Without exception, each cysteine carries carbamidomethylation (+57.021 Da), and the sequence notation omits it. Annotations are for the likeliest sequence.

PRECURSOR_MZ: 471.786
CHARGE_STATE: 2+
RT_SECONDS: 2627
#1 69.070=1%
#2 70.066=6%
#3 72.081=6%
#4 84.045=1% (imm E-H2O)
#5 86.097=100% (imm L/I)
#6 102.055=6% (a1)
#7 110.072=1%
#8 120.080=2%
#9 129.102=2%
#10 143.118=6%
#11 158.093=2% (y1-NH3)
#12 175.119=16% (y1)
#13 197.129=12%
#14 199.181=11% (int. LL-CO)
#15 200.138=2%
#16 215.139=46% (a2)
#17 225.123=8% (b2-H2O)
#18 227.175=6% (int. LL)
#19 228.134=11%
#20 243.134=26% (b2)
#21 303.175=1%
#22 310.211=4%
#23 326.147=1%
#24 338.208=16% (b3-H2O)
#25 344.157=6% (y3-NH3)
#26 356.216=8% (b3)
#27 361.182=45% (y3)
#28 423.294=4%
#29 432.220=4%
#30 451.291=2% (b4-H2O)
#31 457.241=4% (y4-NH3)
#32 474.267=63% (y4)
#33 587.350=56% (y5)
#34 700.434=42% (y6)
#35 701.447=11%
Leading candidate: ELLLLGER
Assignment confidence: 99%
Other candidates: none close
Modified residues: none
Monoisotopic mass: 941.5546 Da
Cleavages seen: 5 of 7
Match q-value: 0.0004
Taxon: Amycolatopsis mediterranei

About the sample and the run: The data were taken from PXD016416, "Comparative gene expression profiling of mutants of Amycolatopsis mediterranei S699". Organism(s): Amycolatopsis mediterranei S699. The sample: material: cells. Protein digestion was performed with trypsin. The data come from Q Exactive.